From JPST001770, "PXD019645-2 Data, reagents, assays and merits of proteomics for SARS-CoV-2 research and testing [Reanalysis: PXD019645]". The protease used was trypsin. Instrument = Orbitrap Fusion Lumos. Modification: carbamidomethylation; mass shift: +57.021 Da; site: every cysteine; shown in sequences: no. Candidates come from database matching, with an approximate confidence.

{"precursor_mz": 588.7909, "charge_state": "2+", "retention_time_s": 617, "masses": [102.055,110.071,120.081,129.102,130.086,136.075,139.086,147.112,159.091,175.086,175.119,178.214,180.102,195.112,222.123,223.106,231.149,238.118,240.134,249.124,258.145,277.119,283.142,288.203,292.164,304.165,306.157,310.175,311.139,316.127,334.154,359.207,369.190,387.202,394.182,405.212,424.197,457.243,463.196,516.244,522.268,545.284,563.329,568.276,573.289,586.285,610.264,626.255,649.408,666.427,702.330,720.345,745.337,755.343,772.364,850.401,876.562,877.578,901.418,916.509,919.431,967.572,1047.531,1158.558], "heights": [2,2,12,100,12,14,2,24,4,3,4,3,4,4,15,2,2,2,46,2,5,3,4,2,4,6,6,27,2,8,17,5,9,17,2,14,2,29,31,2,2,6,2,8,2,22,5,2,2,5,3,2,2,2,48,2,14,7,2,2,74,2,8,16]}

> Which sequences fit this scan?
EKFWEFYK (secure)

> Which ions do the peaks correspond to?
147.112	y(1) +K
310.175	y(2) +Y
457.243	y(3) +F
586.285	y(4) +E
772.364	y(5) +W
919.431	y(6) +F
1047.531	y(7) +K
258.145	b(2) +EK
405.212	b(3) +F
129.102	y(1)-H2O
130.086	y(1)-NH3
292.164	y(2)-H2O
568.276	y(4)-H2O
755.343	y(5)-NH3
901.418	y(6)-H2O
240.134	b(2)-H2O
387.202	b(3)-H2O
102.055	a(1)
249.124	internal-EF-CO
277.119	internal-EF
283.142	internal-FY-CO
306.157	internal-FW-CO
311.139	internal-FY
316.127	internal-WE
334.154	internal-FW
463.196	internal-FWE
610.264	internal-FWEF
626.255	internal-WEFY
120.081	immonium F
136.075	immonium Y
159.091	immonium W

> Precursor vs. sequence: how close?
Calc. m/z 588.7898, error +1.8 ppm.

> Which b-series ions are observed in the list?
b2 and b3.

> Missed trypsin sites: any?
Cleavage did not occur after K2; the total is 1.

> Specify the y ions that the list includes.
y1, y2, y3, y4, y5, y6 and y7.